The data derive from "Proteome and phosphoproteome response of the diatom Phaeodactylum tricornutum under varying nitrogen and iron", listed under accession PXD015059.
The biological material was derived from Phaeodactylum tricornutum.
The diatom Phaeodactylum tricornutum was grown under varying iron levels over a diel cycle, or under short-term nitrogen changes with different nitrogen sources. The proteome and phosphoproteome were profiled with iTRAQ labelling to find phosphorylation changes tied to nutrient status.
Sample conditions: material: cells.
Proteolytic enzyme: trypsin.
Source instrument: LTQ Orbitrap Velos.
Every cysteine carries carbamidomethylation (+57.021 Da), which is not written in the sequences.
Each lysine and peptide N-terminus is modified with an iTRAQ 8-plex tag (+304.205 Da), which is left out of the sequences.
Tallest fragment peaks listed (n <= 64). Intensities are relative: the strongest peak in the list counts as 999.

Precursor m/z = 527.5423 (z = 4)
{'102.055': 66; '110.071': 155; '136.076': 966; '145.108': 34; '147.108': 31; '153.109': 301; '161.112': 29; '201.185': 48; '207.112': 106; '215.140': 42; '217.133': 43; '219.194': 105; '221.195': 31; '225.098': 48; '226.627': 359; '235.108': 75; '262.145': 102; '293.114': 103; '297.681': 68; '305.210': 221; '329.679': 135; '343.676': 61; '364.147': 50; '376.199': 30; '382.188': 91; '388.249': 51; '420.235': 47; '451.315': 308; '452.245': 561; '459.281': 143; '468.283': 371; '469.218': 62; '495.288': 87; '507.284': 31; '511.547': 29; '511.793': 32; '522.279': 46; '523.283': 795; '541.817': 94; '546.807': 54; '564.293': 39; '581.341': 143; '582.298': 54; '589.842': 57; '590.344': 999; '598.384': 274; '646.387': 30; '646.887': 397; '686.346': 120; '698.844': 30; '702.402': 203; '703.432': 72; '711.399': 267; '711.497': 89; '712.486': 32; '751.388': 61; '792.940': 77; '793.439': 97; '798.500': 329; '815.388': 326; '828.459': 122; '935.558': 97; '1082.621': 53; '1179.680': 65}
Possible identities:
#1 M(+15.99)AYELPFHSLFK, probability 0.99
Precursor error: -1.5 ppm
Bonds covered: 11 of 11
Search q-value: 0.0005
Protein match: Uncharacterized protein (PTTT1_LOCUS2466, A0A8J9X2L6)
Residues: 115-126
Measured neutral mass: 2106.140 Da
Order taken from the database: none
Annotated peaks:
y1: 451.315
y2: 598.384
y4: 798.500
y5: 935.558
y5^2: 468.283
y6: 1082.621
y6^2: 541.817
y7: 1179.680
y7^2: 590.344
y8^2: 646.887
y9^2: 711.399
y10^2: 792.940
y11^2: 828.459
b1: 452.245
b2: 523.283
b3: 686.346
b4: 815.388
b9^2: 698.844
y5-H2O^2: 459.281
y7-H2O^2: 581.341
y9-H2O^2: 702.402
b4-CH4SO: 751.388
a2: 495.288
internal AY-CO: 207.112
internal HS: 225.098
internal AY: 235.108
internal YE: 293.114
internal AYE: 364.147
internal PFH: 382.188
internal PFHS: 469.218
internal PFHSL: 582.298
immonium E: 102.055
immonium H: 110.071
immonium Y: 136.076
cleaved tag: 305.210
y10^2 13C: 793.439